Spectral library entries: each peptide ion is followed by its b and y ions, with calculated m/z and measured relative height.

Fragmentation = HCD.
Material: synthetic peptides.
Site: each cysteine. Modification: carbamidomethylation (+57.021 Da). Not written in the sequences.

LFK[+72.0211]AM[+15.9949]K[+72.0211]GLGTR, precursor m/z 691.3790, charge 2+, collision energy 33
175.12(18.1) y1
261.16(14.8) b2
276.17(4.9) y2
333.19(29.4) y3
425.73(2.1) y7^2
446.27(8.9) y4
461.24(2.3) y8^2
461.28(34.9) b3
503.29(45.1) y5
532.31(5.2) b4
561.30(24.2) y9^2
634.84(9.2) y10^2
703.41(35.1) y6
850.45(39.5) y7
879.46(1.3) b6
921.48(100.0) y8
1106.59(1.1) b9
1121.60(51.4) y9
1268.67(4.3) y10

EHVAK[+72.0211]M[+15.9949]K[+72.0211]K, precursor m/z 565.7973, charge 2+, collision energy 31
147.11(13.9) y1
267.11(100.0) b2
319.17(1.1) b5^2
347.23(17.1) y2
347.69(0.2) y4^2
366.18(42.2) b3
432.75(0.5) y6^2
437.21(7.3) b4
494.26(17.1) y3
501.28(26.1) y7^2
637.33(5.1) b5
694.38(20.9) y4
765.42(62.5) y5
784.37(3.3) b6
864.49(52.2) y6
984.48(1.5) b7

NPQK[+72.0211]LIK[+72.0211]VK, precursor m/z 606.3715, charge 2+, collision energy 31
147.11(100.0) y1
212.10(33.3) b2
246.18(40.6) y2
340.16(25.4) b3
446.30(57.1) y3
483.78(2.6) b7^2
500.82(11.1) y7^2
540.28(3.9) b4
549.35(87.6) y8^2
559.38(31.2) y4
653.36(0.8) b5
672.47(52.7) y5
766.45(12.5) b6
872.58(50.4) y6
1000.64(7.7) y7
1065.63(1.9) b8
1097.69(3.2) y8

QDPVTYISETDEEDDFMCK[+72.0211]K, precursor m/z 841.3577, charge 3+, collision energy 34
147.11(50.1) y1
244.09(49.8) b2
341.15(17.5) b3
347.23(24.5) y2
440.21(47.1) b4
1033.48(19.6) b9
1378.60(100.0) b12

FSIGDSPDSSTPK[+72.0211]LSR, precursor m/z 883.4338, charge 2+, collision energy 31
175.12(13.2) y1
235.11(25.0) b2
262.15(15.8) y2
348.19(1.0) b3
375.24(9.4) y3
405.21(9.1) b4
520.24(5.1) b5
575.35(2.7) y4
580.30(15.9) y10^2
607.27(4.4) b6
623.82(3.6) y11^2
672.40(46.9) y5
681.33(2.3) y12^2
696.32(2.3) b13^2
704.33(1.1) b7
766.38(14.1) y14^2
773.45(19.8) y6
796.38(1.6) b15^2
860.48(16.4) y7
947.52(31.2) y8
993.42(0.2) b10
1062.54(13.1) y9
1159.60(100.0) y10
1191.52(1.0) b12
1246.63(22.4) y11
1361.65(11.2) y12
1391.63(0.6) b13
1418.68(35.1) y13
1504.72(1.2) b14
1531.76(1.8) y14